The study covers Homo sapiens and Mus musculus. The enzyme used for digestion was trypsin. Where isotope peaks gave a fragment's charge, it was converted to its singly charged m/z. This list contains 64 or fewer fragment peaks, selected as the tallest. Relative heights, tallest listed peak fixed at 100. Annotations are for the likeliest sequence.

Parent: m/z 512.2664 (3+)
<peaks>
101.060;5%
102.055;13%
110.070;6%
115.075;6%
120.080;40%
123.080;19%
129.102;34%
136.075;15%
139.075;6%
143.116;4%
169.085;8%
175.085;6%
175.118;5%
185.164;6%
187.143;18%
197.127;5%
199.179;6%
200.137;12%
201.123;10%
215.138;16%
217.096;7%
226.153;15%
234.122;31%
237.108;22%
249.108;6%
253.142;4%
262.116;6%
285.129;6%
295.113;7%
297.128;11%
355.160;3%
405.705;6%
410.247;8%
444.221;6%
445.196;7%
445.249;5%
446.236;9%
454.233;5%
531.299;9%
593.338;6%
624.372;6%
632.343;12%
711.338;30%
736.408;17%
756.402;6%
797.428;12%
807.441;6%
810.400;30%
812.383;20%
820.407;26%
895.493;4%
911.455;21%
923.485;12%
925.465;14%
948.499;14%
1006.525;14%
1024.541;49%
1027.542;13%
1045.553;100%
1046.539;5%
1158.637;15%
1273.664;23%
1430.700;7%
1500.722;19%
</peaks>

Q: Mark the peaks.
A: 175.118 [y_1 +R] | 531.299 [y_4 +GIW] | 632.343 [y_5 +T] | 820.407 [y_7 +GM] | 948.499 [y_8 +K] | 1045.553 [y_9 +P] | 1158.637 [y_10 +I] | 1273.664 [y_11 +D] | 262.116 [b_2 +NF] | 1027.542 [y_9-H2O] | 234.122 [a_2] | 120.080 [imm. F]

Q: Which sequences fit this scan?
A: NFDIPKGMTGIWR
Confidence: 0.99
Lower-ranked matches: -

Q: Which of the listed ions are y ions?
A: y1, y4, y5, y7, y8, y9, y10 and y11.

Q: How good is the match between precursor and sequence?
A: That is an error of +0.7 ppm, since the calculated m/z is 512.2660.

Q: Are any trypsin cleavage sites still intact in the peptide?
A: The count is 1, after K6.